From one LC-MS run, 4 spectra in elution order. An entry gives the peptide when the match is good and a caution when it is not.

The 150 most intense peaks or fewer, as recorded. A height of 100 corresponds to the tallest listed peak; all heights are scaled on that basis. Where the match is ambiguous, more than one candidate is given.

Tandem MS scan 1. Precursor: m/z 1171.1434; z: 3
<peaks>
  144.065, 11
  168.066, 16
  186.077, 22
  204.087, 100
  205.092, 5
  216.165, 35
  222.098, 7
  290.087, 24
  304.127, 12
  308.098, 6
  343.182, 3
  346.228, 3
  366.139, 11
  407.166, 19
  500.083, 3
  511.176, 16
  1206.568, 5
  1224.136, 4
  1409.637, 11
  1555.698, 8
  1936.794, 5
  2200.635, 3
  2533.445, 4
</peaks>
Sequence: none found
Precursor neutral mass: 3510.408 Da

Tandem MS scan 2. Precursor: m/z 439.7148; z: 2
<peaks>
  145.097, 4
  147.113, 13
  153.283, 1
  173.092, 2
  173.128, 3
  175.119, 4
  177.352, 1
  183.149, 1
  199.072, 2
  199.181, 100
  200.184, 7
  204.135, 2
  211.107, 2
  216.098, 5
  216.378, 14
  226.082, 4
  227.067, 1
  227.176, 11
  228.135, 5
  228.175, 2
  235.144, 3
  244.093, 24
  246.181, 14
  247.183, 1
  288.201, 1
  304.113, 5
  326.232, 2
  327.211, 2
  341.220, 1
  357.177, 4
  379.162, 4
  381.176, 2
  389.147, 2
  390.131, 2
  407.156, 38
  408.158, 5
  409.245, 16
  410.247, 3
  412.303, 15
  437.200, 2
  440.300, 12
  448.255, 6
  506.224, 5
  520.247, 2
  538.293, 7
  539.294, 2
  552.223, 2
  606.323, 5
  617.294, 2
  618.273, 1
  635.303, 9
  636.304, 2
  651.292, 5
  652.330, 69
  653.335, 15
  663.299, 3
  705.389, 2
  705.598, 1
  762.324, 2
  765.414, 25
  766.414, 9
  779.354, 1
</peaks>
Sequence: VQVDMMR
Reliability: 80%
Also possible: anything else, probability 20%
Precursor neutral mass: 877.415 Da
Peaks accounted for:
y(1) 175.119
b(2)-NH3 211.107
b(2) 228.135
y(6)-H2O++ 381.176
y(3) 437.200
y(4) 552.223
y(5) 651.292
y(6)-NH3 762.324
y(6) 779.354
Probably mixed in: LINEYVK [z=2] - y(1) 147.113, b(2) 227.176, y(2) 246.181, b(3) 341.220, y(3) 409.245, y(5) 652.330, y(6) 765.414

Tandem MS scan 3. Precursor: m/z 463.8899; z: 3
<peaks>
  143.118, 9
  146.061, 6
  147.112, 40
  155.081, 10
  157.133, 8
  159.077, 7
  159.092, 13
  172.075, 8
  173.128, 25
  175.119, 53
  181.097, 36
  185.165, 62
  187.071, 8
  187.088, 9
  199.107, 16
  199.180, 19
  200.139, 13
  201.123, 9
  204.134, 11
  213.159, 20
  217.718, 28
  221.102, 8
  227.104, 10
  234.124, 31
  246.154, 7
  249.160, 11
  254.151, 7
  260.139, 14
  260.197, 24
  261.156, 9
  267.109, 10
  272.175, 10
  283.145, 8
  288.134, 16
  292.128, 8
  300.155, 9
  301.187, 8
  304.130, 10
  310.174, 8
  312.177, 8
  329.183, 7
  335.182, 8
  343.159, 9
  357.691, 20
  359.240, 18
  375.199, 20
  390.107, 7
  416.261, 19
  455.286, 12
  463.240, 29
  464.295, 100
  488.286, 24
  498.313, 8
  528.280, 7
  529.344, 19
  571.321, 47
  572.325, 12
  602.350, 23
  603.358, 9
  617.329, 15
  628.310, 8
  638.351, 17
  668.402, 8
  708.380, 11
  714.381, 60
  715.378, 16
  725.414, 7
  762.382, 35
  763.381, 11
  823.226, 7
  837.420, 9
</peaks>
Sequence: NFYQEHPDLAR
Reliability: 90%
Also possible: n/a
Precursor mass error: +0.4 ppm
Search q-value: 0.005
Precursor neutral mass: 1388.648 Da
Peaks accounted for:
y(1) 175.119
a(2) 234.124
y(2) 246.154
y(3) 359.240
y(5) 571.321
y(5) isotope 572.325
y(6) 708.380
y(7) 837.420

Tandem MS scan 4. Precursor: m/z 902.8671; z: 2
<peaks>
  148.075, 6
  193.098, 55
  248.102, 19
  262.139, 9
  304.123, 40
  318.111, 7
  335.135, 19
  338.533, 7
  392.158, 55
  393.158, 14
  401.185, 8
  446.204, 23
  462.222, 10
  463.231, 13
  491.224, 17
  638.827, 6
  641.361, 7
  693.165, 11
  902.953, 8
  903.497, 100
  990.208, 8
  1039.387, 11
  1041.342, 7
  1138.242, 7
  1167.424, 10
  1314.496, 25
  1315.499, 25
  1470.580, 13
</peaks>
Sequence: EESTSPEC[Carbamidomethyl]EEHDSLR
Reliability: 30%
Also possible: anything else, probability 70%
Precursor neutral mass: 1803.720 Da
Peaks accounted for:
b(11) 1315.499

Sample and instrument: Organism of origin: Bos taurus. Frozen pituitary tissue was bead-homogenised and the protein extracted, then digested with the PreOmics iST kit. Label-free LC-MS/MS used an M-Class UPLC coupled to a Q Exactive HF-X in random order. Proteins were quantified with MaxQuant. Sample conditions: material: anterior pituitary; time: 21 weeks of age. Digest: trypsin. Fragmentation = HCD.